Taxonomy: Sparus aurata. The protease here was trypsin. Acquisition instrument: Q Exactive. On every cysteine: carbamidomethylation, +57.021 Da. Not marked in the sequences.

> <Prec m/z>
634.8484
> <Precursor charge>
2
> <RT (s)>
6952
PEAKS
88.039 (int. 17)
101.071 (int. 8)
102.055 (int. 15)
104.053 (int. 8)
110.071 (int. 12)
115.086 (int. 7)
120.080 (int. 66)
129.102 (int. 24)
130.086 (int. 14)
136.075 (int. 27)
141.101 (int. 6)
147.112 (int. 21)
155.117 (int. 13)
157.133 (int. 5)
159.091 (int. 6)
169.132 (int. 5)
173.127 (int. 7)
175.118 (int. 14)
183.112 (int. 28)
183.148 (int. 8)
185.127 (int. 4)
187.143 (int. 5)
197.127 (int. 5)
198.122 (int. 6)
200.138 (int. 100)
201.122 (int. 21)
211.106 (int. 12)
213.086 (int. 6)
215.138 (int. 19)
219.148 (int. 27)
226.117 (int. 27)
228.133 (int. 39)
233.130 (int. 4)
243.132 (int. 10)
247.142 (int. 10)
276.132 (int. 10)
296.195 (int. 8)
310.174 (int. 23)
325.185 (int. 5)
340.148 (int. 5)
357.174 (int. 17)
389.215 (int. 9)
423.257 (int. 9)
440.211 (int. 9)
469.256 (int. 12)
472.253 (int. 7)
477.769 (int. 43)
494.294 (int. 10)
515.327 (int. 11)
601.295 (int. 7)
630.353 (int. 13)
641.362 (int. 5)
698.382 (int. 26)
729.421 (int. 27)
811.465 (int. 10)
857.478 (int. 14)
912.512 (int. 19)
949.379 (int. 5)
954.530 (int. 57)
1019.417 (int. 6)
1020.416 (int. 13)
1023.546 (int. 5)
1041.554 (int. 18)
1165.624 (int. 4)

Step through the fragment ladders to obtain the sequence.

Converting the precursor at m/z 634.8484 (2+) to neutral mass gives 1267.682 Da.

y ladder as read from the C-terminus, with water plus a proton (19.018) as the base:
y1 147.112: +128.094 = K
y2 310.174: +163.062 = Y
y3 423.257: +113.083 = L/I
y4 494.294: +71.037 = A
y5 641.362: +147.068 = F
y6 698.382: +57.020 = G
y7 811.465: +113.083 = L/I
y8 912.512: +101.047 = T
y9 1041.554: +129.042 = E
From the last y ion to the whole peptide (MH+): 227.14 = possibly A + R, or L/I + N, or Q + V

b series from the N-terminal end, starting value H+ (1.007):
b2 228.133: +227.126 = possibly A + R, or L/I + N, or Q + V
b3 357.174: +129.041 = E

So far the sequence reads [gap 227.126]ETLGFALYK, with masses in place of the unread parts. L = Leu or Ile.

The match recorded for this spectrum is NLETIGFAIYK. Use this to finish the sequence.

227.126: NL, 227.127 by calculation
Calculated mass 1267.681 Da; observed 1267.682 Da.

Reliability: 99%
Peak annotations: y1 (147.112) | y2 (310.174) | y3 (423.257) | y4 (494.294) | y5 (641.362) | y6 (698.382) | y7 (811.465) | y8 (912.512) | y9 (1041.554) | b2 (228.133) | b3 (357.174) | y1-H2O (129.102) | y1-NH3 (130.086) | y9-H2O (1023.546) | b2-NH3 (211.106) | b3-NH3 (340.148) | b4-H2O (440.211) | a2 (200.138) | internal AI-CO (157.133) | internal AI (185.127) | internal TI-CO (187.143) | internal TI-H2O (197.127) | internal TI (215.138) | internal LE (243.132) | internal GFA (276.132) | internal IGFA (389.215) | E immonium (102.055) | F immonium (120.080) | Y immonium (136.075)
Apparently also in the isolation window: ISIPQVDLNLR (2+), giving y1 (175.118) | b2 (201.122) | y4 (515.327) | y5 (630.353) | y6 (729.421) | y7 (857.478) | y8 (954.530)